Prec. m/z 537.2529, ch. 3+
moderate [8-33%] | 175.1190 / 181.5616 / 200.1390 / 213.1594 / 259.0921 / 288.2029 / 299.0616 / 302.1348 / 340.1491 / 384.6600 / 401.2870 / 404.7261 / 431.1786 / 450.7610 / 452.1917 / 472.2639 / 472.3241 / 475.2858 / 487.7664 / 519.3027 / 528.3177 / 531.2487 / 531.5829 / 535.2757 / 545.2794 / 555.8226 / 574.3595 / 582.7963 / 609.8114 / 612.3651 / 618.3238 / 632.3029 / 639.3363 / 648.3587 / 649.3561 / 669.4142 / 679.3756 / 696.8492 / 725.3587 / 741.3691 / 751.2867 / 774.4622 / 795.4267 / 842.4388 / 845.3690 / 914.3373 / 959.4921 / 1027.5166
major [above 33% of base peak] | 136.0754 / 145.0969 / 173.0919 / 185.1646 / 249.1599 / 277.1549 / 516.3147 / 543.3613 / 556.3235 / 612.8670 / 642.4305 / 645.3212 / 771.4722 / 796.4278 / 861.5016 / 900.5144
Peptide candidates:
- C[+57.0215]GDIHGQYYDLLR - near certain, 99%
Molecular formula: C70H104N20O22S
Precursor mass error: +0.9 ppm
Explained intensity: 21%
Bond coverage: 11 of 12
Peptide ends: one end was not made by the enzyme
Peaks accounted for: 136.0754 imm. Y, 175.1190 y1, 288.2029 y2, 384.6600 b7++, 401.2870 y3, 516.3147 y4, 531.2487 precursor-H2O+++, 531.5829 precursor-H2O+++ M+1, 582.7963 y9++, 639.3363 y10++, 679.3756 y5, 696.8492 y11++, 725.3587 y12++, 751.2867 b7-NH3, 842.4388 y6, 914.3373 b8-NH3, 1027.5166 y8

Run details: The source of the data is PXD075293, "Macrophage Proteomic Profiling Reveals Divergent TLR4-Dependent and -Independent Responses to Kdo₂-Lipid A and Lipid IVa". Source organism: Mus musculus. Conditions of this sample: strain: immortalized bone-marrow-derived macrophages (iBMDM); material: cells; genotype: wild type; treatment: Pam3CSK4 priming then transfected Kdo2-lipid A (double stimulation); time: 6 h priming then 24 h transfection. Enzymatic digestion was performed using trypsin. Fragment spectra were generated by HCD and measured on LTQ Orbitrap Elite.